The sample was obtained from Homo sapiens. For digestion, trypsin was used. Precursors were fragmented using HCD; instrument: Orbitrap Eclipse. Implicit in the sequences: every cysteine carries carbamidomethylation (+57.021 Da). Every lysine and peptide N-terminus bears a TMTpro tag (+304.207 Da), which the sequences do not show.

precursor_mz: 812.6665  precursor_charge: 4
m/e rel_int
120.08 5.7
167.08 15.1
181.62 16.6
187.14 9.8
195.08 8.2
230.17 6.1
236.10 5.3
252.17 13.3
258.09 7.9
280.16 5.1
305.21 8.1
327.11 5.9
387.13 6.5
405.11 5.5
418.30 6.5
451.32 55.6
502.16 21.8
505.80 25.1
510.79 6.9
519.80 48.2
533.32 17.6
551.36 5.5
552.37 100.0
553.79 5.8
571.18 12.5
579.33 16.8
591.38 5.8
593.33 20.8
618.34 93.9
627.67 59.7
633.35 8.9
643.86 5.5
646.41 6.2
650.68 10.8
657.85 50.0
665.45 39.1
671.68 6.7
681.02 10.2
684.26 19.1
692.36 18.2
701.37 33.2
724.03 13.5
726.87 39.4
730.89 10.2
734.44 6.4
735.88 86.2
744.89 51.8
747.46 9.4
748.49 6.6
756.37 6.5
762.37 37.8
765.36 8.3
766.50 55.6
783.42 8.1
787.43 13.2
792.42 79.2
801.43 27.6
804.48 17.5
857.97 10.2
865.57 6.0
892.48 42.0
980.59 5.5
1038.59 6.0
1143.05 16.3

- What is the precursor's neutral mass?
  Taking the proton mass 1.00728 off the m/z and then multiplying by 4 gives 3246.637 Da.

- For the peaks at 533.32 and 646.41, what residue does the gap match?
  The observed gap, 113.09, agrees with the residue mass of leucine or isoleucine (L/I), 113.08.

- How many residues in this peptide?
  Length: 23 residues.

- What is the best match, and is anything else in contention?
  LDLTGPHFESSILS(ph)PCEDVTLTK [probable]

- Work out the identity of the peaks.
  451.32 is y1 +K, 552.37 is y2 +T, 665.45 is y3 +L, 766.50 is y4 +T, 865.57 is y5 +V, 980.59 is y6 +D, 418.30 is b1 +L, 533.32 is b2 +D, 646.41 is b3 +L, 747.46 is b4 +T, 804.48 is b5 +G, 1038.59 is b7 +PH, 519.80 is b7(2+), 593.33 is b8(2+) +F, 657.85 is b9(2+) +E, 701.37 is b10(2+) +S, 744.89 is b11(2+) +S, 801.43 is b12(2+) +I, 857.97 is b13(2+) +L, 748.49 is y4-18, 510.79 is b7-18(2+), 692.36 is b10-18(2+), 735.88 is b11-18(2+), 792.42 is b12-18(2+), 892.48 is b14-98(2+), 1143.05 is b18-98(2+), 258.09 is internal PC, 387.13 is internal PCE, 405.11 is internal CED, 502.16 is internal PCED, 120.08 is F immonium, 305.21 is intact tag

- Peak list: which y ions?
  y1, y2, y3, y4, y5 and y6.

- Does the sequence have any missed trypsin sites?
  None.

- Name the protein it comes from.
  Protein AHNAK2 (AHNAK2, Q8IVF2), residues 4772 to 4794.